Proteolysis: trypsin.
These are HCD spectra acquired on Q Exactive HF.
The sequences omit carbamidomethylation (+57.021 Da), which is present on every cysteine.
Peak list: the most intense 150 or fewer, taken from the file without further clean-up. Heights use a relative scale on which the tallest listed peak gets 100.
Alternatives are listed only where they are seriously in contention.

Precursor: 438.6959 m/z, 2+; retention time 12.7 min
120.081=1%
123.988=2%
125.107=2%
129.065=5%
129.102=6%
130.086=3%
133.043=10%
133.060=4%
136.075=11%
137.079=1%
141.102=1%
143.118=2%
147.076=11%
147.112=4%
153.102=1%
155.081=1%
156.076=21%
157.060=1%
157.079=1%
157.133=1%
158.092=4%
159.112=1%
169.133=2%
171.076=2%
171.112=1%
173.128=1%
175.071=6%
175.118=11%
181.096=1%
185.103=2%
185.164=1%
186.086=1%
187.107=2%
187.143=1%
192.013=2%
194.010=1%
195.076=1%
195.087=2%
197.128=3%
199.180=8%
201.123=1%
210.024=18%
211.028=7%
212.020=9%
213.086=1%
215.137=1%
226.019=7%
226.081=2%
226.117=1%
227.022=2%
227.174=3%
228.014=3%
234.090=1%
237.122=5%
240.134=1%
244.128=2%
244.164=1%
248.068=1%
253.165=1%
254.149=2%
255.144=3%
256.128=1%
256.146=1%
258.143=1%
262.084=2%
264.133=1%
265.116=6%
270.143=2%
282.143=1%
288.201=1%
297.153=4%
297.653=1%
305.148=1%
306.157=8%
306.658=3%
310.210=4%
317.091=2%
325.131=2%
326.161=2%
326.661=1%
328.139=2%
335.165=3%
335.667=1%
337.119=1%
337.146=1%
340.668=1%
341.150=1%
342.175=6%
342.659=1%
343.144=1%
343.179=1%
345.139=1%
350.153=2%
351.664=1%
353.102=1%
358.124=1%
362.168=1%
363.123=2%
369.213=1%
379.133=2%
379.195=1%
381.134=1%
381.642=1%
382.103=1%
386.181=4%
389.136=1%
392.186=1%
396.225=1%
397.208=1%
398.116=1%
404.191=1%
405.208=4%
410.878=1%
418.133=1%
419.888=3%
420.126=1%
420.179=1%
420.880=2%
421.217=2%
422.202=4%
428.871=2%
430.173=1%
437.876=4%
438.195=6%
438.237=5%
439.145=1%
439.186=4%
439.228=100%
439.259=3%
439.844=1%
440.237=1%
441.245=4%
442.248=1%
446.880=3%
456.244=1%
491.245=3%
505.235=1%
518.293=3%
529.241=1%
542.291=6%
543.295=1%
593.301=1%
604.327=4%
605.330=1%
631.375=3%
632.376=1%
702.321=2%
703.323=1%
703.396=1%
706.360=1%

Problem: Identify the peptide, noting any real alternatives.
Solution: SSCTVSVH
Confidence: almost certain, 99%

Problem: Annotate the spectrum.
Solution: 156.076 [y1]; 255.144 [y2]; 342.175 [y3]; 441.245 [y4]; 542.291 [y5]; 702.321 [y6]; 351.664 [y6^2+]; 175.071 [b2]; 342.659 [y6-H2O^2+]; 157.060 [b2-H2O]; 317.091 [b3-H2O]; 418.133 [b4-H2O]; 147.076 [a2]; 133.043 [immonium C(cam)]; 157.079 [y1 iso1]; 256.146 [y2 iso1]; 343.179 [y3 iso1]; 442.248 [y4 iso1]; 543.295 [y5 iso1]; 703.323 [y6 iso1]

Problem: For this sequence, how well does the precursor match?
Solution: The error is -4.0 ppm, given a calculated m/z of 438.6976.

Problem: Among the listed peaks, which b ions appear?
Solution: b2.